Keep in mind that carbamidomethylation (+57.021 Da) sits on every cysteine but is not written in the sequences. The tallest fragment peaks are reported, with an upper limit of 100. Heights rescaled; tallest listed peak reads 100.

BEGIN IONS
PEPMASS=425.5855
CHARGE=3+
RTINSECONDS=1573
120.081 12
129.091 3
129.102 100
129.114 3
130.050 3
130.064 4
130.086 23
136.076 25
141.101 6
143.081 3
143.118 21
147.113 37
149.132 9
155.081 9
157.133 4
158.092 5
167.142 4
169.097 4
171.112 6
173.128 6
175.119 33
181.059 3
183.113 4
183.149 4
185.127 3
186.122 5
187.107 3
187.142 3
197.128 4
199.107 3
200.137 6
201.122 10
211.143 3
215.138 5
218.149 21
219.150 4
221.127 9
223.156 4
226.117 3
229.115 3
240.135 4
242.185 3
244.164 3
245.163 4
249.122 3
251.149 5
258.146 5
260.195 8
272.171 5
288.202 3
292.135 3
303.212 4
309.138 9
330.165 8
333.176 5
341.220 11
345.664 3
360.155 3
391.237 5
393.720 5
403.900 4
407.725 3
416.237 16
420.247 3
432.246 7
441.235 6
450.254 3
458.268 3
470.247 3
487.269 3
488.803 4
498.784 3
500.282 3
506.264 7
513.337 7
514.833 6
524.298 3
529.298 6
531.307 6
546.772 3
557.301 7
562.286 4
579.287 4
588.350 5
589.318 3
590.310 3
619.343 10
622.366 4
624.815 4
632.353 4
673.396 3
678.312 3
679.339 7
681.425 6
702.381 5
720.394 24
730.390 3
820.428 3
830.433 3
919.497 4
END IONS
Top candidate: VKKTWTVVDAK 99%
Modified residues: none; Chemical formula: C59H99N15O16; Precursor mass error: -3.7 ppm; Intensity explained: 33%; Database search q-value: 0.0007; Order not shown by the fragments: T4-W5
Labelled peaks: {"129.102": "y1-H2O", "130.086": "y1-NH3", "147.113": "y1", "200.137": "y2-H2O", "201.122": "y2-NH3", "211.143": "b2-NH3", "218.149": "y2", "333.176": "y3", "432.246": "y4", "524.298": "y9^2+", "529.298": "b9^2+", "531.307": "y5", "588.350": "y10^2+", "632.353": "y6", "919.497": "y8"}

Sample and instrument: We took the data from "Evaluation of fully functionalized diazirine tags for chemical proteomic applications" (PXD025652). The sample was prepared from Homo sapiens. Click to biotin-azide, streptavidin enrichment, on-bead trypsin digestion, TMT10 labeling, high-pH fractionation, nanoLC on Orbitrap Fusion Lumos with MS3 quantification. Digestion: trypsin. Data were collected with HCD fragmentation on Orbitrap Fusion Lumos.